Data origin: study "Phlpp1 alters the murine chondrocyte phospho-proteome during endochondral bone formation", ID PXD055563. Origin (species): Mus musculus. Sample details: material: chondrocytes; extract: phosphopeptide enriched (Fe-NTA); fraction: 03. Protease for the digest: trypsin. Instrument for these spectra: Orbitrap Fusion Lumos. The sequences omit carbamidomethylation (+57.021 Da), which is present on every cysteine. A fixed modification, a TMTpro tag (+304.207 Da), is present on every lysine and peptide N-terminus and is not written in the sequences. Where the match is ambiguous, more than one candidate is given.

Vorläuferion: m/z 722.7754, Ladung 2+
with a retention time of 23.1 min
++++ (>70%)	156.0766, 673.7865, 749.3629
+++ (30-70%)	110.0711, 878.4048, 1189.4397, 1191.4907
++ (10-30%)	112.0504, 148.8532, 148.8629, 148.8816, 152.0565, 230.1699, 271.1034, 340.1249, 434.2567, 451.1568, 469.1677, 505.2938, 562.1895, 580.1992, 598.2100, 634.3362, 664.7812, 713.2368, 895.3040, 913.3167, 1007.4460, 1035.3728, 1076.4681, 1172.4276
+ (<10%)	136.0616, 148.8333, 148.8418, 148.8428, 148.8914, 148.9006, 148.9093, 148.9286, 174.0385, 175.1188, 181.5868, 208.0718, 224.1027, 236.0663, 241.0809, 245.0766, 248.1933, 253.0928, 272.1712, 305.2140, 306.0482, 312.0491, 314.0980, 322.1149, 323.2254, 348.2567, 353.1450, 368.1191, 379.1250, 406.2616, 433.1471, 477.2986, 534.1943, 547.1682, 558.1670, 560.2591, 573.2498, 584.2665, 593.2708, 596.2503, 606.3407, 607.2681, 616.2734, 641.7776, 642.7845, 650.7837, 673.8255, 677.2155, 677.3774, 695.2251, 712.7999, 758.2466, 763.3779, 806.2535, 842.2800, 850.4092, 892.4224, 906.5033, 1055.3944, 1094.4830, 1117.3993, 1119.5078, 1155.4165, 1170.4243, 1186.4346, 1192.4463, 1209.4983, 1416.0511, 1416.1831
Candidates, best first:
- EAEDEES[Phospho]DH (prob. 99%)
Calculated monoisotopic mass: 1443.5364 Da | Backbone bonds with an ion: 8 of 8 | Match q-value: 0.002 | Precursor neutral mass: 1443.536 Da | Residues the ladder does not order: none
Peak assignments: 110.07: immonium H, 156.08: y1, 245.08: internal-ED, 253.09: y2-18, 271.10: y2, 305.21: cleaved tag, 340.12: y3-98, 406.26: a1, 434.26: b1, 469.17: y4-98, 477.30: a2, 505.29: b2, 598.21: y5-98, 606.34: a3, 634.34: b3, 673.79: precursor-98^2, 713.24: y6-98, 749.36: b4, 842.28: y7-98, 850.41: a5, 878.40: b5, 913.32: y8-98, 1007.45: b6, 1076.47: b7-98, 1191.49: b8-98